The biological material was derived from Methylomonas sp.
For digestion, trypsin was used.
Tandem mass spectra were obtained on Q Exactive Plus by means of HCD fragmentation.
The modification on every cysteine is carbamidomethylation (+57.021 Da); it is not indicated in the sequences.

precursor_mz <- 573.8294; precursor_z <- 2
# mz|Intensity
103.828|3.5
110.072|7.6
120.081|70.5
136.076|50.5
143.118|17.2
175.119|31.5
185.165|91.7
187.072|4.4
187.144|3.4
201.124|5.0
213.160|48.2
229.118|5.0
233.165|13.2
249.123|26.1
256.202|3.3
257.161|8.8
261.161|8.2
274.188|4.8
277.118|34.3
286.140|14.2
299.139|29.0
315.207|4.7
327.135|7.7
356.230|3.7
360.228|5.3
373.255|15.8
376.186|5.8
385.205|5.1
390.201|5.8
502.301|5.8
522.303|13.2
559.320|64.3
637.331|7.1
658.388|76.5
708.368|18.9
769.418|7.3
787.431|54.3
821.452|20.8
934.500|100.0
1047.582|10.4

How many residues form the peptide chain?
Its length is 10 residues.

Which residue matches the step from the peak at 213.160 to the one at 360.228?
The interval measures 147.068 and matches phenylalanine (F), residue mass 147.068.

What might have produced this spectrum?
VLFEVGEVVR (confidence 0.99)

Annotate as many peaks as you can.
934.50 y8, 185.17 a2, 658.39 y6, 120.08 immonium F, 559.32 y5, 787.43 y7, 213.16 b2, 277.12 FE internal, 175.12 y1, 249.12 FE-CO internal, 373.26 y3, 286.14 EVG internal, 233.17 LF-CO internal, 1047.58 y9, 257.16 y2-NH3, 261.16 LF internal, 769.42 y7-H2O, 502.30 y4, 376.19 FEV internal, 390.20 LFE internal, 360.23 b3, 201.12 EV-CO internal, 229.12 EV internal, 274.19 y2, 187.07 GE internal, 356.23 y3-NH3
Further peaks fit a co-eluting peptide: YYIADVFTR (2+), giving 327.14 b2, 522.30 y4, 637.33 y5, 708.37 y6, 821.45 y7